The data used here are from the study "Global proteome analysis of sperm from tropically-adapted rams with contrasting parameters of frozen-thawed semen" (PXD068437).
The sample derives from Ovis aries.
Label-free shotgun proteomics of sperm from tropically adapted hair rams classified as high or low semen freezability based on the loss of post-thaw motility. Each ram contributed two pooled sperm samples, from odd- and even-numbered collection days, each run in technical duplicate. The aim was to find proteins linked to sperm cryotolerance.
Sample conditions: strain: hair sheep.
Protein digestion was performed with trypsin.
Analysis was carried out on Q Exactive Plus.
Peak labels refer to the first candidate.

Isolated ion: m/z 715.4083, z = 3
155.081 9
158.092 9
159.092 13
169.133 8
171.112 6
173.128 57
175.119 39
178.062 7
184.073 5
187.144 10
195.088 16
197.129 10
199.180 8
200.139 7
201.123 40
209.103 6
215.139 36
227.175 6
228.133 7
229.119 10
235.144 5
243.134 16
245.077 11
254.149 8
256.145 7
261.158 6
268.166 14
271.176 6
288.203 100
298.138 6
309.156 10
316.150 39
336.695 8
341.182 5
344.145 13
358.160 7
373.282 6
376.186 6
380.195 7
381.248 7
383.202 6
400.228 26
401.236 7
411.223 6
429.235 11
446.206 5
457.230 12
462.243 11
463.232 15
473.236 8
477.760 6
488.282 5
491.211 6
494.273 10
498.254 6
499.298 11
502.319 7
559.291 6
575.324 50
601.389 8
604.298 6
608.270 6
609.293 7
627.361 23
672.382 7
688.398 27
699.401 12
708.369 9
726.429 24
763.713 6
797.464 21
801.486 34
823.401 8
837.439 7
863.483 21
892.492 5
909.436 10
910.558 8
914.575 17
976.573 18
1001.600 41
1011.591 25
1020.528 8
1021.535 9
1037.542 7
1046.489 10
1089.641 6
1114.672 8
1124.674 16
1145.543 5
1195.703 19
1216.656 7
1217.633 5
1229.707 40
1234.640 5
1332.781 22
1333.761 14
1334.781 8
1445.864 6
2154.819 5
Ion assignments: {"y(1) +R": 175.119, "y(3) +PQ": 400.228, "y(4) +V": 499.298, "y(5) +Q": 627.361, "y(6) +V": 726.429, "y(7) +A": 797.464, "y(8) +L": 910.558, "y(9) +T": 1011.591, "y(10) +L": 1124.674, "y(11) +A": 1195.703, "y(12) +H": 1332.781, "y(13) +I": 1445.864, "b(2) +IE": 243.134, "b(3) +D": 358.160, "b(9)": 1020.528, "y(1)-NH3": 158.092, "y(3)-NH3": 383.202, "b(11)-H2O": 1216.656, "a(2)": 215.139, "int. DEV": 344.145, "int. DEVL": 457.230, "b(9) isotope": 1021.535}
Best candidate: IEDEVLIHALTLAVQVPQR (very high)
Formula: C96H162N26O29
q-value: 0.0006
Residues whose order the peaks leave open: I1-E2, E4-L6, P17-Q18
Probably co-isolated: GHPGIIPPNATLIFDVELLK/3 at m/z 715.41, with b(2) 195.088, y(3) 373.282, b(5) 462.243, y(4) 502.319, y(5) 601.389, b(7) 672.382, y(7) 863.483, y(8) 976.573